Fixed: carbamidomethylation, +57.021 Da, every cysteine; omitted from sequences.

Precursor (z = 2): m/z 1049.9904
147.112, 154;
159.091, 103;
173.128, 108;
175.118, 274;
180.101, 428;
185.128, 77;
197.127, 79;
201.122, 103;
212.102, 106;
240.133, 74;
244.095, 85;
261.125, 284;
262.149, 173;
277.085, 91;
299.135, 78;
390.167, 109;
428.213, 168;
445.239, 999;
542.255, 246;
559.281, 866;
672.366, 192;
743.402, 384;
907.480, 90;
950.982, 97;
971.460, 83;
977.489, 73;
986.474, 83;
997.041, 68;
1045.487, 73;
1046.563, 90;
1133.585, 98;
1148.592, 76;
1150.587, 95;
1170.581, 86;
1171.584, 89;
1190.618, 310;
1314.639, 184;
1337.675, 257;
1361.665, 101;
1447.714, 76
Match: IM[Oxidation]EEDQFGSGFVAINPNSK (confidence 0.99)
Molecular formula: C91H139N23O32S
Theoretical neutral mass: 2097.9677 Da
Share of listed intensity explained: 65%
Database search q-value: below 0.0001
Order taken from the database: I1-M2, E4-Q6, G10-V12, P16-S18
Peak labels: 147.11 = y1, 445.24 = y4, 559.28 = y5, 672.37 = y6, 743.40 = y7, 1046.56 = y10, 1133.59 = y11, 1190.62 = y12, 1337.68 = y13, 261.13 = b2, 390.17 = b3, 428.21 = y4-NH3, 542.26 = y5-NH3, 1447.71 = y14-H2O, 197.13 = b2-CH4SO, 185.13 = int AI, 212.10 = int NP, 277.09 = int M[Oxidation]E, 299.14 = int PNS

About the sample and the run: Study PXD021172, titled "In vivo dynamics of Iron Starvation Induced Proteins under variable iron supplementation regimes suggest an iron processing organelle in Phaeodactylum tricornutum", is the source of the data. Sample from Phaeodactylum tricornutum. Conditions of this sample: material: cells. Digestion was done with trypsin. Data acquired on Q Exactive Plus.